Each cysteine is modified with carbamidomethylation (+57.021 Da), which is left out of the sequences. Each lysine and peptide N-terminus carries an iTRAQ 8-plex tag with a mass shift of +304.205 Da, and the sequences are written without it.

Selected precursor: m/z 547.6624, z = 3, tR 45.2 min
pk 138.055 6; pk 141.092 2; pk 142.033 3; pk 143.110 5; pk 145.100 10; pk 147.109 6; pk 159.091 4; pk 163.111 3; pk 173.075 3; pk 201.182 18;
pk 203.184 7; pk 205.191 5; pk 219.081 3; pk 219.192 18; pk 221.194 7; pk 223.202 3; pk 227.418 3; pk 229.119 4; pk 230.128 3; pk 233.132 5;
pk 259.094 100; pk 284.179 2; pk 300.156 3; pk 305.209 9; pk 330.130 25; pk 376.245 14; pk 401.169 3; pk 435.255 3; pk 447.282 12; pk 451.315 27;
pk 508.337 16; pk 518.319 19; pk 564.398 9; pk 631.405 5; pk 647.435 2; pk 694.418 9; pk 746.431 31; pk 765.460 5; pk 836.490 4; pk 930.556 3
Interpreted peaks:
305.209: whole tag
376.245: b1
447.282: b2
451.315: y1
518.319: b3
564.398: y2
631.405: b4
647.435: y3-CH4SO
746.431: b5
930.556: b7
Leading candidate: AAALDIAM[Oxidation]IK - 99%
PTMs: oxidation on M8
Molecular formula: C59[13C]14H129N17[15N]2O20S
Monoisotopic mass: 1639.9792 Da
Bonds covered: 8 of 9
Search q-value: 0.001
Observed mass: 1639.965 Da
Residues whose order the peaks leave open: I6-A7

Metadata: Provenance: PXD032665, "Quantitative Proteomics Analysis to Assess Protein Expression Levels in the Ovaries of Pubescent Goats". Sample origin: Capra hircus. Experimental condition: strain: Anhui white goat; material: ovary; itraq mix: prepubertal and pubertal ovaries. The enzyme used for digestion was trypsin. The data come from Q Exactive HF.